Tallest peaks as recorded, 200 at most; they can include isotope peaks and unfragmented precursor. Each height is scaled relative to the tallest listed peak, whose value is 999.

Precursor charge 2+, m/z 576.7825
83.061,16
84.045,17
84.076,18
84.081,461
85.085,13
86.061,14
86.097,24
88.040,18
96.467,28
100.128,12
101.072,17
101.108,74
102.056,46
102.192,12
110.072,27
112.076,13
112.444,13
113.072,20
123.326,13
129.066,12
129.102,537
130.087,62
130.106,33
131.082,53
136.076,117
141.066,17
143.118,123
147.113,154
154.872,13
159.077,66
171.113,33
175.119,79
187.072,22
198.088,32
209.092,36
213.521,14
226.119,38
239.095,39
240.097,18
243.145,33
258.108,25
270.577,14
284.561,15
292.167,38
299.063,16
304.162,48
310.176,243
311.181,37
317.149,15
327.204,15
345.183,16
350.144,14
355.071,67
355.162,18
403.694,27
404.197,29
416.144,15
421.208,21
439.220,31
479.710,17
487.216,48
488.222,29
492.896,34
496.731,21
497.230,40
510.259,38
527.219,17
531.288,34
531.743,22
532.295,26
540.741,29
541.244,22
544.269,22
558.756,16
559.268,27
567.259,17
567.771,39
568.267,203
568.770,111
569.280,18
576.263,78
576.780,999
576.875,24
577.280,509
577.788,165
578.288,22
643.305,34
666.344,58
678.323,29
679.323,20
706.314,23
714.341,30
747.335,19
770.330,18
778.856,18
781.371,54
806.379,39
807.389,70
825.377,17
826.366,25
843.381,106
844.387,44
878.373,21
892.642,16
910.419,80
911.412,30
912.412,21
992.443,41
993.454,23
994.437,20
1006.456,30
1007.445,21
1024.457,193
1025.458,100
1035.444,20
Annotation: 147.11 y1 +K; 310.18 y2 +Y; 439.22 y3 +E; 510.26 y4 +A; 666.34 y6 +GV; 781.37 y7 +D; 910.42 y8 +E; 1024.46 y9 +N; 243.15 b2 +KN; 487.22 b4 +ED; 643.31 b6 +GV; 714.34 b7 +A; 843.38 b8 +E; 1006.46 b9 +Y; 129.10 y1-18; 130.09 y1-17; 292.17 y2-18; 421.21 y3-18; 1007.45 y9-17; 226.12 b2-17; 355.16 b3-17; 825.38 b8-18; 826.37 b8-17; 101.11 a1; 567.77 parent-18(2+); 568.27 parent-17(2+); 576.78 parent(2+); 416.14 internal NEDG; 84.05 immonium E-18; 84.08 immonium K-17; 88.04 immonium D; 102.06 immonium E; 136.08 immonium Y; 85.09 immonium K-17 M+1; 130.11 y1-18 M+1; 311.18 y2 M+1; 488.22 b4 M+1; 568.77 parent-17(2+) M+1; 577.28 parent(2+) M+1; 844.39 b8 M+1; 1025.46 y9 M+1
First choice: KNEDGVAEYK
ID confidence: 0.99
Chemical formula: C49H77N13O19
Calculated monoisotopic mass: 1151.5459 Da
Precursor error: +4.0 ppm
Share of listed intensity explained: 69%
Bond coverage: 8 of 9
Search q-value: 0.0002
Protein: Uncharacterized protein (WBGene00112493, A0A2A6CCT5)
Precursor neutral mass: 1151.550 Da
Residues whose order the peaks leave open: G5-V6

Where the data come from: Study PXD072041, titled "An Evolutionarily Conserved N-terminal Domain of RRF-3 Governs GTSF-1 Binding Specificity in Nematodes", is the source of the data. The study covers Caenorhabditis briggsae and Pristionchus pacificus. The study tests whether the nematode GTSF-1 binds the RNA-dependent RNA polymerase RRF-3, rather than PIWI, across nematode species, and maps the binding domain. Immunoprecipitation with mass spectrometry of GTSF-1 from gravid adult lysates of C. briggsae and P. pacificus was compared with rabbit IgG control pull-downs or gtsf-1 deletion animals, with 4 biological replicates. Experimental condition: material: whole animals (gravid adults); genotype: wild type; treatment: IgG control (rabbit IgG); time: adult; extract: immunoprecipitation. Proteolytic enzyme: trypsin. Mass spectrometer Q Exactive Plus, fragmentation HCD.